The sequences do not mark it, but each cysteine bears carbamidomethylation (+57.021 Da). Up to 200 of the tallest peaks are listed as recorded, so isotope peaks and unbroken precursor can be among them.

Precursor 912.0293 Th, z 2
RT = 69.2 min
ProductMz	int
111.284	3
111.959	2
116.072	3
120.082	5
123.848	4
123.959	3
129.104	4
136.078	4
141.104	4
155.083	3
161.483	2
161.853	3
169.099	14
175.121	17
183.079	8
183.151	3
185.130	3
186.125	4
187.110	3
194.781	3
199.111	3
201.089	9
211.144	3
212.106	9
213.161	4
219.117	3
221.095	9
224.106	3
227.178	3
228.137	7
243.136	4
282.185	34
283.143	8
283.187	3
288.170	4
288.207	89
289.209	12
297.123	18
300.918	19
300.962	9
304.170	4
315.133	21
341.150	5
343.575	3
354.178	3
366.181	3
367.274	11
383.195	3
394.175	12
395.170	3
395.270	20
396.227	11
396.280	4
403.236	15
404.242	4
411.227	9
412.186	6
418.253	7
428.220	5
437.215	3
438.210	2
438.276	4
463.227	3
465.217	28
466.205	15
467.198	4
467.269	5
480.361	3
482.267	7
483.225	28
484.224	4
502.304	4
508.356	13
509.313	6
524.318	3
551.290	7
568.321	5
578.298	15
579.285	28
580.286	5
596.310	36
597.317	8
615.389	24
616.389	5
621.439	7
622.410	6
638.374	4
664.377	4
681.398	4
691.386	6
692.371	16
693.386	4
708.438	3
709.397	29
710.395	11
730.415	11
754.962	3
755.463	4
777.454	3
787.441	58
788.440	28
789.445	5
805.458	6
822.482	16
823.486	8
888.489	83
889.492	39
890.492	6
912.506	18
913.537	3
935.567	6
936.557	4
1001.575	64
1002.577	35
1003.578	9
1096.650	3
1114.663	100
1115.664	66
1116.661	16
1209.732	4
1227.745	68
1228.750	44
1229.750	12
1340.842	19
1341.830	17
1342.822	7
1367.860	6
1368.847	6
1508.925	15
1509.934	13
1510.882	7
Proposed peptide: EANPALILLTGDLVDIR
Est. probability: 99%
Other candidates: none in contention
Modified residues: none | Elemental formula: C81H139N21O26 | Mass error: +13.2 ppm | Protein's organism: Carnobacterium divergens | Observed mass: 1822.044 Da | Order not shown by the fragments: E1-A2
Peak identities: y10 1114.663, y2 288.207, y8 888.489, y11 1227.745, y10 M+1 1115.664, y9 1001.575, y7 787.441, y11 M+1 1228.750, y8 M+1 889.492, b6 596.310, y9 M+1 1002.577, int(PAL) 282.185, b7 709.397, y7 M+1 788.440, b5 483.225, b6-NH3 579.285, b5-H2O 465.217, y5 615.389, b3 315.133, int(PALI) 395.270, y12 1340.842, b3-H2O 297.123, y1 175.121, b7-NH3 692.371, b8 822.482, y10 M+2 1116.661, y14 1508.925, y3 403.236, b6-H2O 578.298, int(PA) 169.099, y14 M+1 1509.934, int(PALIL) 508.356, y11 M+2 1229.750, y2 M+1 289.209, b4-H2O 394.175, int(NPAL) 396.227, y6 730.415, b7 M+1 710.395, int(NP) 212.106, y9 M+2 1003.578, b2 201.089, b6 M+1 597.317, b2-H2O 183.079, b8 M+1 823.486, int(ANP) 283.143, int(PALILL) 621.439, b7-H2O 691.386, b8-NH3 805.458, b9 935.567, b4 412.186, y8 M+2 890.492, y5 M+1 616.389, b6-NH3 M+1 580.286, y7 M+2 789.445, y14++ M+1 755.463, b5 M+1 484.224, a7 681.398, y4 502.304, y11-H2O 1209.732, int(PA-CO) 141.104, y3 M+1 404.242, int(LV) 213.161, y10-H2O 1096.650, int(PAL) M+1 283.187, int(AL) 185.130, int(LI) 227.178, y14++ 754.962

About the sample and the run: Cleaved with trypsin. How were the spectra acquired? On Q Exactive HF-X, using HCD.